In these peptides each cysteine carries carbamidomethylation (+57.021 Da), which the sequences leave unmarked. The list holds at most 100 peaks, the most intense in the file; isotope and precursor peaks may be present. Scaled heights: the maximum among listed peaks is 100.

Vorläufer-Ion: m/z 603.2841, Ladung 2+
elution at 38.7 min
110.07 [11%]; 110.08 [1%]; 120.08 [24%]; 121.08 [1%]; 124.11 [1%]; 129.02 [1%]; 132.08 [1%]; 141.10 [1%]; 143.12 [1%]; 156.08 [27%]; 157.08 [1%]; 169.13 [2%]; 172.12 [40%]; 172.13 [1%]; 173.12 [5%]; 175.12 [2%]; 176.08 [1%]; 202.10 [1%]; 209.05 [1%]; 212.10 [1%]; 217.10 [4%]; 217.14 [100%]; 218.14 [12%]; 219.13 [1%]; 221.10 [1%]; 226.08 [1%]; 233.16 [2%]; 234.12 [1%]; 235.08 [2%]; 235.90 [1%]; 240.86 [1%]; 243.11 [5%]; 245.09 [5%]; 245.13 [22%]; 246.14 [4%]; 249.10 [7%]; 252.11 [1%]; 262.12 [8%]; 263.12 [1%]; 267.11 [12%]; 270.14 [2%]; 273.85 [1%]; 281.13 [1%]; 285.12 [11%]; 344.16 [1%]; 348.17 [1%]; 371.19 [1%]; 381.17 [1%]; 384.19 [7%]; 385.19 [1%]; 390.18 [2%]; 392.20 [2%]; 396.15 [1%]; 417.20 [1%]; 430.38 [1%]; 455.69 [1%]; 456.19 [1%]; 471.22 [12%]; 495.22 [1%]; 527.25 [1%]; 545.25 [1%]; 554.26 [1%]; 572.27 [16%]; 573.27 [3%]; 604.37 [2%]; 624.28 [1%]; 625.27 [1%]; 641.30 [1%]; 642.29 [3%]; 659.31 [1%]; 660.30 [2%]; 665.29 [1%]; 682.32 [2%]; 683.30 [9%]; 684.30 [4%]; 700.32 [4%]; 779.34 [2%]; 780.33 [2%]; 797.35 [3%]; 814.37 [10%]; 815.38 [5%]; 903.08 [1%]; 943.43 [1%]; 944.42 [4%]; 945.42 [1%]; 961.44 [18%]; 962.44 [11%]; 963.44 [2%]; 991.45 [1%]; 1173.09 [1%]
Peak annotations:
- a2+, 217.14
- y1+, 156.08
- imm F, 120.08
- b2+, 245.13
- y8+, 961.44
- y5+, 572.27
- a2+ isotope, 218.14
- y4+, 471.22
- y2-H2O+, 267.11
- y8+ isotope, 962.44
- y2+, 285.12
- imm H, 110.07
- y7+, 814.37
- y6-NH3+, 683.30
- internal FN, 262.12
- y3+, 384.19
- y7+ isotope, 815.38
- internal NQ, 243.11
- y6-NH3+ isotope, 684.30
- y6+, 700.32
- b2+ isotope, 246.14
- y5+ isotope, 573.27
- b3+, 392.20
- internal FNQ, 390.18
- y8+ 2nd isotope, 963.44
- internal NQT, 344.16
- y8-H2O+, 943.43
- y3+ isotope, 385.19
- internal FN-CO, 234.12
- internal FN isotope, 263.12
- y5-H2O+, 554.26
- internal TSVE, 417.20
- imm F isotope, 121.08
- y1+ isotope, 157.08
Plausible peptides:
#1 MIFNQTSVEH, probability 0.99
Elemental formula: C52H80N14O17S | Backbone bonds with an ion: 8 of 9 | Precursor neutral mass: 1204.554 Da | Residues whose order the peaks leave open: M1-I2

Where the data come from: Species: Homo sapiens. Ion dissociation was performed by HCD.